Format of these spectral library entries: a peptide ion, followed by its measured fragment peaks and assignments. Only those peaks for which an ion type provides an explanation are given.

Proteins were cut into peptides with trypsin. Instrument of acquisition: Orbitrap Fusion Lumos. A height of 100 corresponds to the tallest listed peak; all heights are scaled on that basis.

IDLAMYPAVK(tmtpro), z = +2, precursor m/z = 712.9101
201.123 2 a2
203.084 3 int. AM
229.118 11 b2
267.115 4 int. MY-CO
268.165 2 int. PAV
295.110 3 int. MY
300.155 29 int. DLA
305.214 5 cleaved tag
316.169 4 int. LAM
342.202 15 b3
366.148 4 int. AMY
413.238 9 b4
431.195 13 int. DLAM
441.274 3 y5++
451.319 39 y1
544.277 2 b5
550.387 22 y2
621.424 11 y3
700.466 2 y4-H2O
718.476 100 y4
881.538 15 y5
974.507 2 b9
1012.575 4 y6
ID confidence: 0.99

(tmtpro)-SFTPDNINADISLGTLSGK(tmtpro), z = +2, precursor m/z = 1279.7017
305.213 14 cleaved tag
327.129 6 int. PDN
392.247 31 b1
451.319 21 y1
508.340 47 y2
511.318 13 a2
539.314 35 b2
554.252 6 int. PDNIN
595.374 71 y3
612.367 10 a3
622.351 11 b3-H2O
640.362 100 b3
708.454 27 y4
809.502 15 y5
852.441 39 b5
866.524 54 y6
966.482 32 b6
979.612 15 y7
1051.566 7 a7
1066.639 47 y8
1079.563 21 b7
1179.725 20 y9
1193.620 11 b8
1194.623 12 b8 iso1
1264.651 7 b9
1271.196 21 precursor-NH3++
1294.752 15 y10
1365.784 7 y11
1379.672 29 b10
1479.831 9 y12
1919.038 9 y16
ID confidence: 0.99

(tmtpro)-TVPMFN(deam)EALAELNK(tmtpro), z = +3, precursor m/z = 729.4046
120.080 10 Imm-F
185.128 4 int. AL
201.087 5 int. EA
201.105 1 int. PM-CO
229.100 2 int. PM
235.107 1 int. FN(deam)-CO
245.076 20 int. N(deam)E
263.102 11 int. FN(deam)
305.213 8 cleaved tag
314.171 4 int. EAL
316.113 6 int. N(deam)EA
376.166 2 int. PMF
392.144 13 int. FN(deam)E
406.261 10 b1
451.318 30 y1
487.319 5 b2-H2O
491.194 35 int. PMFN(deam)
505.329 100 b2
548.333 5 y2-NH3
565.361 55 y2
620.236 16 int. PMFN(deam)E
661.421 2 y3-NH3
678.445 25 y3
691.274 4 int. PMFN(deam)EA
705.428 3 a4
733.421 58 b4
789.478 3 y4-H2O
807.487 19 y4
852.498 2 a5
861.502 2 y5-NH3
878.524 15 y5
880.489 25 b5
995.516 15 b6
1124.558 7 b7
1167.603 2 a8
1195.596 14 b8
1308.683 2 b9
ID confidence: 0.99